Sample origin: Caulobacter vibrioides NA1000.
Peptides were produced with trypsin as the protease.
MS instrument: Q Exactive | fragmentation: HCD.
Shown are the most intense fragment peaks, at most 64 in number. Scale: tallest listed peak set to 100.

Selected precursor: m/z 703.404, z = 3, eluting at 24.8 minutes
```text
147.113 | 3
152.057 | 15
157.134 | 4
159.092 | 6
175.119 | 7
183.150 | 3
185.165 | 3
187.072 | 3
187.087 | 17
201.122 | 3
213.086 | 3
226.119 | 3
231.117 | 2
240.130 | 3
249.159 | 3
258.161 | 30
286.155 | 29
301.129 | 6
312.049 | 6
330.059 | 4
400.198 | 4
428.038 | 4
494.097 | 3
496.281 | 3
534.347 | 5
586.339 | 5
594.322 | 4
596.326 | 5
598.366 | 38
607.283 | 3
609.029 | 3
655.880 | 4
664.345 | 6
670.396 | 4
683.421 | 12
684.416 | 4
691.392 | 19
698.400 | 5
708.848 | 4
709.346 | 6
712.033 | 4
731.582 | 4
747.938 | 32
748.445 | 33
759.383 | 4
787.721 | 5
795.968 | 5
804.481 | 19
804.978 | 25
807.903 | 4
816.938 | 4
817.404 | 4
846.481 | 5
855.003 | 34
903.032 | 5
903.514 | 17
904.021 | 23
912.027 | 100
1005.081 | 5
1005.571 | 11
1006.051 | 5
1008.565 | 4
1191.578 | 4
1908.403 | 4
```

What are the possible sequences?
VWNTLLADERVKPIGLGAR, confident, 99%

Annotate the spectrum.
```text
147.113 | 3 [unknown]
152.057 | 15 [unknown]
157.134 | 4 [unknown]
159.092 | 6 [imm(W)]
175.119 | 7 [y1]
183.150 | 3 [unknown]
185.165 | 3 [unknown]
187.072 | 3 [int AD]
187.087 | 17 [unknown]
201.122 | 3 [unknown]
213.086 | 3 [unknown]
226.119 | 3 [unknown]
231.117 | 2 [unknown]
240.130 | 3 [unknown]
249.159 | 3 [unknown]
258.161 | 30 [a2]
286.155 | 29 [b2]
301.129 | 6 [int WN]
312.049 | 6 [unknown]
330.059 | 4 [unknown]
400.198 | 4 [b3]
428.038 | 4 [unknown]
494.097 | 3 [unknown]
496.281 | 3 [unknown]
534.347 | 5 [unknown]
586.339 | 5 [unknown]
594.322 | 4 [unknown]
596.326 | 5 [b5-H2O]
598.366 | 38 [y11^2+]
607.283 | 3 [unknown]
609.029 | 3 [unknown]
655.880 | 4 [y12^2+]
664.345 | 6 [unknown]
670.396 | 4 [unknown]
683.421 | 12 [y7]
684.416 | 4 [unknown]
691.392 | 19 [y13^2+]
698.400 | 5 [unknown]
708.848 | 4 [unknown]
709.346 | 6 [unknown]
712.033 | 4 [unknown]
731.582 | 4 [unknown]
747.938 | 32 [y14^2+]
748.445 | 33 [y14^2+ iso1]
759.383 | 4 [unknown]
787.721 | 5 [unknown]
795.968 | 5 [y15-NH3^2+]
804.481 | 19 [y15^2+]
804.978 | 25 [y15^2+ iso1]
807.903 | 4 [unknown]
816.938 | 4 [unknown]
817.404 | 4 [unknown]
846.481 | 5 [unknown]
855.003 | 34 [y16^2+]
903.032 | 5 [y17-H2O^2+]
903.514 | 17 [b16^2+]
904.021 | 23 [b16^2+ iso1]
912.027 | 100 [y17^2+]
1005.081 | 5 [unknown]
1005.571 | 11 [unknown]
1006.051 | 5 [unknown]
1008.565 | 4 [unknown]
1191.578 | 4 [unknown]
1908.403 | 4 [unknown]
```

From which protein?
aminomethyltransferase (gcvT, A0A0H3CD57), residues 214 to 232.

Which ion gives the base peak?
The annotation at m/z 912.027 is y17^2+, which stands for the last 17 residues (NTLLADERVKPIGLGAR), charge 2+.

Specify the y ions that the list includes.
y1, y7, y11, y12, y13, y14, y15, y16 and y17.